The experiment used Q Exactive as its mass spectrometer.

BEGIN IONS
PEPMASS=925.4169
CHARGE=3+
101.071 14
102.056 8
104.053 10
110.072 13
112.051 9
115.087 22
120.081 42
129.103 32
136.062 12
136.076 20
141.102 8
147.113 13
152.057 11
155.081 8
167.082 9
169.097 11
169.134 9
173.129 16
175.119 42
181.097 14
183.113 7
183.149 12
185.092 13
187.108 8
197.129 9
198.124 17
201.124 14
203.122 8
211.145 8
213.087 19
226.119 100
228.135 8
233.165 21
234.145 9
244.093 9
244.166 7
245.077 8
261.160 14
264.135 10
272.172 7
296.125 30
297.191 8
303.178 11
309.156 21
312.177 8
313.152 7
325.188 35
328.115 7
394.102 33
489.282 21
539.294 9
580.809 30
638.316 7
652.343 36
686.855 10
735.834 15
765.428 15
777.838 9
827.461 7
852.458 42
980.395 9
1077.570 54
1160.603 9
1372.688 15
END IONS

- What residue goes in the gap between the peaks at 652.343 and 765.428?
  The gap equals 113.085 and corresponds to leucine or isoleucine (L/I), which has a residue mass of 113.084.

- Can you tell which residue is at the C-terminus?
  It is arginine (R).

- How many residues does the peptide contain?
  Residues: 23.

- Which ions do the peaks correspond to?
  101.071 imm(Q), 102.056 imm(E), 104.053 imm(M), 120.081 imm(F), 136.076 imm(Y), 169.097 int. SV-H2O, 169.134 int. VP-CO, 173.129 int. SI-CO, 175.119 y_1, 183.113 int. SI-H2O, 185.092 int. PD-CO, 187.108 int. SV, 197.129 int. VP, 198.124 int. PQ-CO, 201.124 int. SI, 213.087 int. PD, 226.119 int. PQ, 228.135 int. QV, 233.165 a_2, 244.093 int. EN, 245.077 int. DE, 261.160 b_2, 303.178 y_2, 313.152 int. PQS, 325.188 int. PQV, 394.102 int. PDT[+79.9663], 489.282 y_4, 539.294 y_9^2, 580.809 y_10-H3PO4^2, 638.316 y_11-H3PO4^2, 652.343 y_5, 735.834 y_12^2, 765.428 y_6, 852.458 y_7, 1077.570 y_9, 1160.603 y_10-H3PO4, 1372.688 y_12-H3PO4

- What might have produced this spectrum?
  LFETDENMPQVPDT[+79.9663]PQSIYSVQR
Match confidence: near certain, 99%

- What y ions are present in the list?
  y1, y2, y4, y5, y6, y7, y9 and y12.